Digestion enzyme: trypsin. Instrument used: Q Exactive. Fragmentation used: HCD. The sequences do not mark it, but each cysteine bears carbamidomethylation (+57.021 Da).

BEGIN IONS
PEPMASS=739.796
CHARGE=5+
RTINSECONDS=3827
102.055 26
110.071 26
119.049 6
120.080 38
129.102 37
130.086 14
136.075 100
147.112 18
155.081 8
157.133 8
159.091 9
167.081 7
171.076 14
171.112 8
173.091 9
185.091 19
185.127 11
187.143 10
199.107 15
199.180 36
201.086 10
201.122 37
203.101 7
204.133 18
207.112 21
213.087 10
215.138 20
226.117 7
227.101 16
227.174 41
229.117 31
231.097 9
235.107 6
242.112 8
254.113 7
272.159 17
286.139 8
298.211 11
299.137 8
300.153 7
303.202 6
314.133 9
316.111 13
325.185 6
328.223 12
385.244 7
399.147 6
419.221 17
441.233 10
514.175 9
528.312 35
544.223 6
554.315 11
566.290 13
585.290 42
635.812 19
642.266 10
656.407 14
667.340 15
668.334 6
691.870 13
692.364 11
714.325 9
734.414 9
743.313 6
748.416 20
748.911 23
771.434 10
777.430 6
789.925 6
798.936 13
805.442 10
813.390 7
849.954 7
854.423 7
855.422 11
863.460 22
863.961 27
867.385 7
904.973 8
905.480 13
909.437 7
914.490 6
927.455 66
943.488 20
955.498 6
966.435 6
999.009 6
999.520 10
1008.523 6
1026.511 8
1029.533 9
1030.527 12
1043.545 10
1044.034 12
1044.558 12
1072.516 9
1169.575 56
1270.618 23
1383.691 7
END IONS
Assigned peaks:
  147.112 y1 +K
  204.133 y2 +G
  303.202 y3 +V
  528.312 y6 +PGA
  656.407 y7 +K
  771.434 y8 +D
  943.488 y10 +GD
  1072.516 y11 +E
  1169.575 y12 +P
  585.290 y12²⁺
  1270.618 y13 +T
  635.812 y13²⁺
  1383.691 y14 +I
  692.364 y14²⁺
  748.911 y15²⁺ +L
  805.442 y16²⁺ +I
  441.233 b3 +RFH
  554.315 b4 +L
  691.870 b12²⁺
  748.416 b13²⁺ +L
  798.936 b14²⁺ +T
  863.460 b15²⁺ +E
  1043.545 b19²⁺
  129.102 y1-H2O
  130.086 y1-NH3
  789.925 b14-H2O²⁺
  904.973 b16-H2O²⁺
  905.480 b16-NH3²⁺
  955.498 b17-H2O²⁺
  999.009 b18-H2O²⁺
  999.520 b18-NH3²⁺
  155.081 internal PG
  157.133 internal AI-CO
  171.112 internal GI
  185.091 internal TT-H2O
  185.127 internal AI
  187.143 internal LT-CO
  199.107 internal TP
  199.180 internal IL-CO
  203.101 internal TT
  213.087 internal TE-H2O
  215.138 internal LT
  226.117 internal PGA
  227.101 internal PE
  227.174 internal IL
  231.097 internal TE
  272.159 internal GLT
  298.211 internal AIL
  325.185 internal PGAV
  328.223 internal LIT
  385.244 internal SAIL
  399.147 internal PEGD
  514.175 internal PEGDD
  642.266 internal PEGDDK
  102.055 immonium E
  110.071 immonium H
  120.080 immonium F
  136.075 immonium Y
  863.961 b15²⁺ isotope
Possible identities:
* RFHLPGIRQGYGLTETTSAILITPEGDDKPGAVGK (confident, 99%)
Backbone bonds with an ion: 19 of 34
Precursor neutral mass: 3693.944 Da
Stretches of unproven order: R1-H3, P5-G12, T16-A19, G26-D27, P30-A32